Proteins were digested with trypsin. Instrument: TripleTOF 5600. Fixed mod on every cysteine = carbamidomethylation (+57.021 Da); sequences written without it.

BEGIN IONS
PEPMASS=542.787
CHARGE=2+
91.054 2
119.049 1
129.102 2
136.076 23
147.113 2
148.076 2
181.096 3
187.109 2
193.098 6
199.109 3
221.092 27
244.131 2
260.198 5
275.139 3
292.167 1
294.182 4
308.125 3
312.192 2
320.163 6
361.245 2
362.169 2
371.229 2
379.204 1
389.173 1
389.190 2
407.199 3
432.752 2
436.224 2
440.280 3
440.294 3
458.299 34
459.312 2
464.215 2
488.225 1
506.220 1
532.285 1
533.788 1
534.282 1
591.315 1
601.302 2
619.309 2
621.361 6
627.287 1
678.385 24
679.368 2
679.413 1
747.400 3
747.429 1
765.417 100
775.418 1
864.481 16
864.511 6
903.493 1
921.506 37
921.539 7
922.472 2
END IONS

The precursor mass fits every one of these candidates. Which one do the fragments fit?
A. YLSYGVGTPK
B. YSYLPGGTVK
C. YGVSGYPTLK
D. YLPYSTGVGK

Option C: YGVSGYPTLK.

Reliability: 0.99
Explained peaks: 129.102 -> y1-H2O, 136.076 -> Y immonium, 147.113 -> y1, 181.096 -> internal PT-H2O, 187.109 -> internal VS, 193.098 -> a2, 199.109 -> internal PT, 221.092 -> b2, 244.131 -> internal GVS, 260.198 -> y2, 292.167 -> a3, 294.182 -> internal PTL-H2O, 308.125 -> internal SGY, 312.192 -> internal PTL, 320.163 -> b3, 361.245 -> y3, 362.169 -> internal YPT, 407.199 -> b4, 432.752 -> y8++, 458.299 -> y4, 464.215 -> b5, 533.788 -> precursor-H2O++, 534.282 -> precursor-NH3++, 621.361 -> y5, 627.287 -> b6, 678.385 -> y6, 747.400 -> y7-H2O, 765.417 -> y7, 864.481 -> y8, 903.493 -> y9-H2O, 921.506 -> y9